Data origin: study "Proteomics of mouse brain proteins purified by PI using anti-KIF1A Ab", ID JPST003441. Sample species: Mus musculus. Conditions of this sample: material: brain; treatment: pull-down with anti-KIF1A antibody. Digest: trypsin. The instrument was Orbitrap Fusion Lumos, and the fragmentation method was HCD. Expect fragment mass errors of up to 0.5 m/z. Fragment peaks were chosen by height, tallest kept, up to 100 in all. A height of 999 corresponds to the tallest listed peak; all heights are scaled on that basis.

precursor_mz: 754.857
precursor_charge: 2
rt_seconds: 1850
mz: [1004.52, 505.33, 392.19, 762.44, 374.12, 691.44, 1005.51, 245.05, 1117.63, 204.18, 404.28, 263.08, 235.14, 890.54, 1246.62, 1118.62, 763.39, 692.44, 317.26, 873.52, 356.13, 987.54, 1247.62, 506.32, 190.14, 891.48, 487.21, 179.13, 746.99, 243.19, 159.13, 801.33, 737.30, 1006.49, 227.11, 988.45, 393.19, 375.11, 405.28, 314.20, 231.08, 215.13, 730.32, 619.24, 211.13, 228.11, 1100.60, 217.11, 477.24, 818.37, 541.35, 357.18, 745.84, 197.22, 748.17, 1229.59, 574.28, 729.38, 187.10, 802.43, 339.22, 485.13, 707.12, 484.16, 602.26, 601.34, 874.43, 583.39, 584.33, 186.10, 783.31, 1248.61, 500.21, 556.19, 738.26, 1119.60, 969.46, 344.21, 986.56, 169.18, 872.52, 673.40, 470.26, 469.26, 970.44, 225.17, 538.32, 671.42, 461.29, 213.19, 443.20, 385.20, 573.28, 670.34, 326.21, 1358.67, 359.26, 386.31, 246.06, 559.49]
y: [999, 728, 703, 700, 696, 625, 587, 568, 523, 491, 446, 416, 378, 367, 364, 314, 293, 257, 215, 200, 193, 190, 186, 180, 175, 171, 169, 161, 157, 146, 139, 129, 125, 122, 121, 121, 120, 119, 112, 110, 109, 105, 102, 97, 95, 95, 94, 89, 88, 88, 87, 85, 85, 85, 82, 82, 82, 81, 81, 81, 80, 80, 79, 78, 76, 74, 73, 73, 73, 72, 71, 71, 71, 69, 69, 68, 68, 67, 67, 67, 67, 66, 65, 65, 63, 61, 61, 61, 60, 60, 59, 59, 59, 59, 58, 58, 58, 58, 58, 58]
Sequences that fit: {"C[+58.0055]TELNQAWTSLGK": 0.99}
Mods: carboxymethylation on C1
Elemental formula: C64H101N17O23S
From protein: Spectrin alpha chain, non-erythrocytic 1 (Sptan1, P16546)
Protein positions: 1314-1326
Organism: Mus musculus
Order not shown by the fragments: C1-T2, G12-K13
Matched peaks: 1004.52 = y9; 505.33 = y5; 392.19 = b3; 762.44 = y7; 374.12 = b3-H2O; 691.44 = y6; 1005.51 = y9 iso1; 245.05 = b2-H2O; 1117.63 = y10; 204.18 = y2; 404.28 = y4; 263.08 = b2; 235.14 = a2; 890.54 = y8; 1246.62 = y11; 1118.62 = y10 iso1; 763.39 = y7 iso1; 692.44 = y6 iso1; 317.26 = y3; 873.52 = y8-NH3; 987.54 = y9-NH3; 1247.62 = y11 iso1; 506.32 = y5 iso1; 891.48 = y8 iso1; 487.21 = b4-H2O; 159.13 = W immonium; 801.33 = b7-NH3; 988.45 = y9-NH3 iso1; 393.19 = b3 iso1; 375.11 = b3-H2O iso1; 405.28 = y4 iso1; 730.32 = b6-NH3; 619.24 = b5; 1100.60 = y10-NH3; 477.24 = a4; 818.37 = b7; 745.84 = precursor-H2O(2+); 729.38 = b6-H2O; 187.10 = y2-NH3; 802.43 = b7-NH3 iso1; 602.26 = b5-NH3; 601.34 = b5-H2O; 874.43 = y8-NH3 iso1; 186.10 = y2-H2O; 872.52 = y8-H2O; 673.40 = y6-H2O; 559.49 = y10(2+)